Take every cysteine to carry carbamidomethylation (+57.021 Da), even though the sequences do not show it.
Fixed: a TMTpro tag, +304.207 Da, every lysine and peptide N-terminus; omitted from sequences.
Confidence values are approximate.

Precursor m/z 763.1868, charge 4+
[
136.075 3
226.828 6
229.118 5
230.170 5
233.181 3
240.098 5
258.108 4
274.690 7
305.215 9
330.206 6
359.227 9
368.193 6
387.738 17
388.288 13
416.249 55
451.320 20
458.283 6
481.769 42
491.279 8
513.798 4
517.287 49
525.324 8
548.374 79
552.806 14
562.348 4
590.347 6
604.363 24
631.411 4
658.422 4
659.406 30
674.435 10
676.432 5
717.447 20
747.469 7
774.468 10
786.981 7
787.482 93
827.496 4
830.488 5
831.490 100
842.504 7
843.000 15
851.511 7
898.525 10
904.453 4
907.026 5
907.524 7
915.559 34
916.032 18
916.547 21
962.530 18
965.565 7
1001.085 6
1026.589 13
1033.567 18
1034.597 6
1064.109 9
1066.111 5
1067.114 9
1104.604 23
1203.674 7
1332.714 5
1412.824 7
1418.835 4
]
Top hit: GEILGGMAAVEQP[+15.9949]EKPAAQPK (confidence 0.80); or GEILGGM[+15.9949]AAVEQPEKPAAQPK (confidence 0.20)
The site of the modification is ambiguous.
Neutral mass: 3048.718 Da
Fragment annotation, taking the likeliest candidate: 451.320: y(1), 548.374: y(2), 274.690: y(2) 2+, 676.432: y(3), 747.469: y(4), 915.559: y(6), 458.283: y(6) 2+, 674.435: y(7) 2+, 491.279: b(2), 604.363: b(3), 717.447: b(4), 774.468: b(5), 831.490: b(6), 962.530: b(7), 1033.567: b(8), 1104.604: b(9), 1203.674: b(10), 1332.714: b(11), 658.422: y(3)-H2O, 659.406: y(3)-NH3, 330.206: y(3)-NH3 2+, 898.525: y(6)-NH3, 229.118: internal VE, 240.098: internal EQ-H2O, 258.108: internal EQ, 368.193: internal PAAQ, 305.215: cleaved tag

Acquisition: Digestion enzyme: trypsin. These spectra were measured on Orbitrap Fusion Lumos.